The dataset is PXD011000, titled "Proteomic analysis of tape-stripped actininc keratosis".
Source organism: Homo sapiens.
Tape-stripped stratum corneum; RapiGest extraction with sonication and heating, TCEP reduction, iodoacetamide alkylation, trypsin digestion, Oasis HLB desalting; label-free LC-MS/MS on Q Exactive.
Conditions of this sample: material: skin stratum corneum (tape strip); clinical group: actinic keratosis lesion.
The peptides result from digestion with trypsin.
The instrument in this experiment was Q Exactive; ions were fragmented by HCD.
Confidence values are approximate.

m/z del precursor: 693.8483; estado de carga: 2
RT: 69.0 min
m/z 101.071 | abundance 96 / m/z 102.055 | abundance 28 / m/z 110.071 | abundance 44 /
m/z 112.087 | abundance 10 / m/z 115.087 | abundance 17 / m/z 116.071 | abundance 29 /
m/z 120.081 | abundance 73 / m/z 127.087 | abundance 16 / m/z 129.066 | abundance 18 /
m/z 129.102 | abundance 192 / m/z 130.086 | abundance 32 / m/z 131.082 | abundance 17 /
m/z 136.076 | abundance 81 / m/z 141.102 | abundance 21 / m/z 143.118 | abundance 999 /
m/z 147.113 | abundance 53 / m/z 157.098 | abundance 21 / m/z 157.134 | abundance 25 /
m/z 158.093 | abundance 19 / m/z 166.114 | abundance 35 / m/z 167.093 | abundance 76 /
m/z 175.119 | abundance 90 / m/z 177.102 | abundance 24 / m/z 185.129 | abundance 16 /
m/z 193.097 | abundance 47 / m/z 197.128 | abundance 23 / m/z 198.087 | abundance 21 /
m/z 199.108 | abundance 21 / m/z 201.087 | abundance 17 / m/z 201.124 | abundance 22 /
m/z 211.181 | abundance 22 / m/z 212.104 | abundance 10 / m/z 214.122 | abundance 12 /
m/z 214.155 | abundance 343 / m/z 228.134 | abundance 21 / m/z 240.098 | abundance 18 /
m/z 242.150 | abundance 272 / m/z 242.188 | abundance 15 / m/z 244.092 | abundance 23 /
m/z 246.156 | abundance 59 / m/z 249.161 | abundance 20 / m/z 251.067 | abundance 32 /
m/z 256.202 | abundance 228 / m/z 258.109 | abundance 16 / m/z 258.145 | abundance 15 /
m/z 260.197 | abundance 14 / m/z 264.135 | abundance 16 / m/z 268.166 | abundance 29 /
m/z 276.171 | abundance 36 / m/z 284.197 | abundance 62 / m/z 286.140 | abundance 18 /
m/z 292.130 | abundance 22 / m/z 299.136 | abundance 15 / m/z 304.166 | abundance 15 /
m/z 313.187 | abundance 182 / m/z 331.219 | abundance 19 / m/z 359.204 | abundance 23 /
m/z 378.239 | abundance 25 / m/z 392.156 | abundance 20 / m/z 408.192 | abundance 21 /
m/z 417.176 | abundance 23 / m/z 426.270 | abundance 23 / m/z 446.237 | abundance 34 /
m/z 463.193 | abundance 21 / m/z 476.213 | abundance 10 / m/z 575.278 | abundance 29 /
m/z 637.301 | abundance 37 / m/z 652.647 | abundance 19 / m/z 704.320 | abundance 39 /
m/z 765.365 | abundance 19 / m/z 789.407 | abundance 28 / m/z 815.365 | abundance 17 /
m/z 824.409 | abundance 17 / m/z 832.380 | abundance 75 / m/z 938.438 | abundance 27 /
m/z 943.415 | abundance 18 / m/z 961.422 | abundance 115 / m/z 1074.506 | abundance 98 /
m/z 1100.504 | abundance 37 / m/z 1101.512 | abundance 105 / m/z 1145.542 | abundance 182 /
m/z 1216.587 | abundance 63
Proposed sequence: (cam)-LAALEQEEAEAR
Conf.: 0.70
Fragment matches: 101.071 [imm. Q], 102.055 [imm. E], 112.087 [imm. R-NH3], 143.118 [a1], 157.134 [int AL-CO], 158.093 [y1-NH3], 175.119 [y1], 185.129 [int AL], 201.087 [int EA], 214.155 [a2], 240.098 [int EQ-H2O], 242.150 [b2], 246.156 [y2], 258.109 [int EQ], 313.187 [b3], 426.270 [b4], 446.237 [y4], 575.278 [y5], 704.320 [y6], 832.380 [y7], 943.415 [y8-H2O], 961.422 [y8], 1074.506 [y9], 1145.542 [y10], 1216.587 [y11]